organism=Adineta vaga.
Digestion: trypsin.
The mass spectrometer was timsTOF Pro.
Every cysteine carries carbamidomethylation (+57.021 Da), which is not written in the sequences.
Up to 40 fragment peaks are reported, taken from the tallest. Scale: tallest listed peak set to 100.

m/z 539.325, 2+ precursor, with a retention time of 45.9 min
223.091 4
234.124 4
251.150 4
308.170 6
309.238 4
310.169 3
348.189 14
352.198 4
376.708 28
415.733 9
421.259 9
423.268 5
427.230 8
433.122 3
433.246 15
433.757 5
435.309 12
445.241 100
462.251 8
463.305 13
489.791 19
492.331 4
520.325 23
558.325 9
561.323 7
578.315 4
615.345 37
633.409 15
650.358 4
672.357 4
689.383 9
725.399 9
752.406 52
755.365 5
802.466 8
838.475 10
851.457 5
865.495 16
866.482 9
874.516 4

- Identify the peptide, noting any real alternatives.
  1) VLLHGIPGSGK [almost certain]

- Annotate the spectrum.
  y4 348.189
y5 445.241
y6 558.325
y7 615.345
y8 752.406
y8++ 376.708
y9 865.495
y9++ 433.246
y10++ 489.791
b4 463.305
b5 520.325
b6 633.409
b9 874.516
y5-H2O 427.230
a4 435.309
a5 492.331
internal LH 251.150
internal LHG 308.170
internal LLHG 421.259

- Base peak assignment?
  The identity of the m/z 445.241 peak is y5: the last 5 residues (PGSGK), charge 1+.

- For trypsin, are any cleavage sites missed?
  None were missed.